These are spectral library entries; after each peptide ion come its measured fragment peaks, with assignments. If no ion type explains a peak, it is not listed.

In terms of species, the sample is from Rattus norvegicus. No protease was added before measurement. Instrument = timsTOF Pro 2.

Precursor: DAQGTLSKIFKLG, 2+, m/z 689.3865
276.170	4 (internal FK);
464.282	9 (y4);
532.319	8 (y10²⁺);
631.872	5 (y12²⁺);
673.313	5 (b7);
792.495	9 (y7);
801.416	5 (b8);
914.488	17 (b9);
988.616	9 (y9-H2O);
1006.624	5 (y9);
1061.560	13 (b10);
1063.642	12 (y10);
1173.690	10 (y11-H2O);
1189.640	7 (b11);
1191.685	11 (y11);
1284.710	14 (b12-H2O);
1302.722	21 (b12);
1377.759	100 (parent)
Probability correct: 0.99

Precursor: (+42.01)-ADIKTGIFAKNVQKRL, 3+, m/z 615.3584
501.642	2 (y13³⁺);
539.324	4 (y14³⁺);
544.346	3 (y4);
554.259	1 (b5-NH3);
643.418	2 (y5);
757.458	7 (y6);
799.494	2 (y14-H2O²⁺);
865.995	1 (y15²⁺);
885.547	2 (y7);
956.586	1 (y8);
1103.656	3 (y9);
1356.754	2 (y12-H2O);
1374.792	7 (y12);
1502.902	14 (y13);
1730.992	6 (y15);
1844.036	100 (parent)
Probability correct: 0.99

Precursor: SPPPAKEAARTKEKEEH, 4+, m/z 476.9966
1127.589	2 (y9);
1180.581	1 (y10-H2O);
1198.602	5 (y10);
1309.645	2 (y11-H2O);
1327.651	7 (y11);
1438.719	2 (y12-NH3);
1455.759	5 (y12);
1508.764	1 (y13-H2O);
1526.785	7 (y13);
1606.804	2 (y14-NH3);
1623.834	54 (y14);
1702.868	10 (y15-H2O);
1720.889	100 (y15);
1817.922	17 (y16)
Probability correct: 0.99